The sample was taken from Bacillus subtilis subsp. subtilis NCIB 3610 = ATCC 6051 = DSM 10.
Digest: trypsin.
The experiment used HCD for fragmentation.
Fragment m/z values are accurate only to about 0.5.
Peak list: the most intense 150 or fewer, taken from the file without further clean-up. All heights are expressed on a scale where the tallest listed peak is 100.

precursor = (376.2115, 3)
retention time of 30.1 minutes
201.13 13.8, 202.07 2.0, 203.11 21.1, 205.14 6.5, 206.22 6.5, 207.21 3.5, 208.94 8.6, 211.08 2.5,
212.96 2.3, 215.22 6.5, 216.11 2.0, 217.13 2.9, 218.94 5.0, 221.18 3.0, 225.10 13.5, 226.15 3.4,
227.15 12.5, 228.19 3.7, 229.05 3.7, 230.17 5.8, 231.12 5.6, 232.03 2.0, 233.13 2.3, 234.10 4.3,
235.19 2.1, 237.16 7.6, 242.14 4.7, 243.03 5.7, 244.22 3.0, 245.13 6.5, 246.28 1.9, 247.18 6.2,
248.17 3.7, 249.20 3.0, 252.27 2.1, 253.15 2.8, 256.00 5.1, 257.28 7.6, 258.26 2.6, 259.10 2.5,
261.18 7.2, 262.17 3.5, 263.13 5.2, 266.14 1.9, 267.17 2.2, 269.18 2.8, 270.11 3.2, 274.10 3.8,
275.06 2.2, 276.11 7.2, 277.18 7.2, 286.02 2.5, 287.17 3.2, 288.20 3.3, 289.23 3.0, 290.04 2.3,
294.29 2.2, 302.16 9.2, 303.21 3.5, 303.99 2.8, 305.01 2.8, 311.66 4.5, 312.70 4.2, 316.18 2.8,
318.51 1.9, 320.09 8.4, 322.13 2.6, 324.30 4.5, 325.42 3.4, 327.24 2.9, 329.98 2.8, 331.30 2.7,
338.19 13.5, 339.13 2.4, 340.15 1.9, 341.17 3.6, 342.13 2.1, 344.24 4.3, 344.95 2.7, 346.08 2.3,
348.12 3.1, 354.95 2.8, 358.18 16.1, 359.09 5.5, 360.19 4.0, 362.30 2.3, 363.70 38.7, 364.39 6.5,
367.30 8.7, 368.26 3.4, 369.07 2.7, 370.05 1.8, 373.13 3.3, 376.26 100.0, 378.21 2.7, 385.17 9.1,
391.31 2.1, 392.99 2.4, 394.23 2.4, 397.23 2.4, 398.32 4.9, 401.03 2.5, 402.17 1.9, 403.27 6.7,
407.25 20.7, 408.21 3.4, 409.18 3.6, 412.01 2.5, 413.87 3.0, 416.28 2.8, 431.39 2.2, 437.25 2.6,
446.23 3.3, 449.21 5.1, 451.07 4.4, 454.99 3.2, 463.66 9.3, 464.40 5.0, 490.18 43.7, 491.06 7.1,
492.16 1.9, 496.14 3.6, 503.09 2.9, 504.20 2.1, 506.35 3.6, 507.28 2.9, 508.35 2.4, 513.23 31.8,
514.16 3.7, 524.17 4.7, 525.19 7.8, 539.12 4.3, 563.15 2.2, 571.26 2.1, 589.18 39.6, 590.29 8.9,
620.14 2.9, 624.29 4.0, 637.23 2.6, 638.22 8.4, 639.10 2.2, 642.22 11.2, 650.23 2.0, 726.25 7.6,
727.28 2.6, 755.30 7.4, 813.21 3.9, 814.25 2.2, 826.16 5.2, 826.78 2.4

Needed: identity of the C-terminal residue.
R = arginine.

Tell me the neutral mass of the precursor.
By the relation M = (m/z − 1.00728) × 3, M is 1125.613 Da.

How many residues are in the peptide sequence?
Length: 10 residues.

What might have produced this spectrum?
SLLSHVSVER (0.99)

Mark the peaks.
201.13: b2
363.70: y6^2
407.25: y7^2
463.66: y8^2
490.18: y4
491.06: y4 13C
589.18: y5
590.29: y5 13C
637.23: b6
726.25: y6
727.28: y6 13C
813.21: y7
814.25: y7 13C

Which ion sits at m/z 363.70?
Peak at m/z 363.70, assigned y6^2: the last 6 residues (HVSVER), charge 2+.

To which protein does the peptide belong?
CCA-adding enzyme (cca, P42977), residues 185 to 194.

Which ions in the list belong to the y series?
y4, y5, y6, y7 and y8.